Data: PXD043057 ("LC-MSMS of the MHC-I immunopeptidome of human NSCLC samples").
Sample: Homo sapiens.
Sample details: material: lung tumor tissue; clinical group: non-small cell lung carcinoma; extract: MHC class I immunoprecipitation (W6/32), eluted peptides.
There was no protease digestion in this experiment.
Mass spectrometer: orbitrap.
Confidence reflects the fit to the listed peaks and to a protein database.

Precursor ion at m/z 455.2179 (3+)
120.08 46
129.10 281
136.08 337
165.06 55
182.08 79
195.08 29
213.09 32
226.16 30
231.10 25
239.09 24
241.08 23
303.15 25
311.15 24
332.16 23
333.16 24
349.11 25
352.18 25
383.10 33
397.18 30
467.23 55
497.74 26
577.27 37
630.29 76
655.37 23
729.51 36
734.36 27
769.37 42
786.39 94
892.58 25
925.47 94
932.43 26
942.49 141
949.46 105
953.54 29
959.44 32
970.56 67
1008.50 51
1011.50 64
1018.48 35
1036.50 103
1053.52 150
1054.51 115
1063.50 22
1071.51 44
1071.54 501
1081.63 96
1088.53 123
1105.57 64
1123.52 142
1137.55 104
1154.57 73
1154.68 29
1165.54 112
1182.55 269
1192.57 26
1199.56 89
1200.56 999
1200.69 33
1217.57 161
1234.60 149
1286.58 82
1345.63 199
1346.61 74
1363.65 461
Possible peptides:
- EERYRYREY	0.99
PTMs: none
Monoisotopic mass: 1362.6317 Da
Mass error: +0.2 ppm
Cleavages seen: 8 of 8
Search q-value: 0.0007
From protein: Pre-mRNA 3'-end-processing factor FIP1 (FIP1L1, Q6UN15)
Protein positions: 502-510
Organism: Homo sapiens
Labelled peaks:
1363.65 → parent
136.08 → immonium Y
1217.57 → y8-NH3
1053.52 → b7
1234.60 → y8
1088.53 → y7-NH3
1165.54 → b8-NH3
949.46 → y6
1036.50 → b7-NH3
786.39 → y5
182.08 → y1
630.29 → y4
1105.57 → y7
467.23 → y3
769.37 → y5-NH3
397.18 → b3-H2O
734.36 → b5
932.43 → y6-NH3
231.10 → a2
241.08 → b2-H2O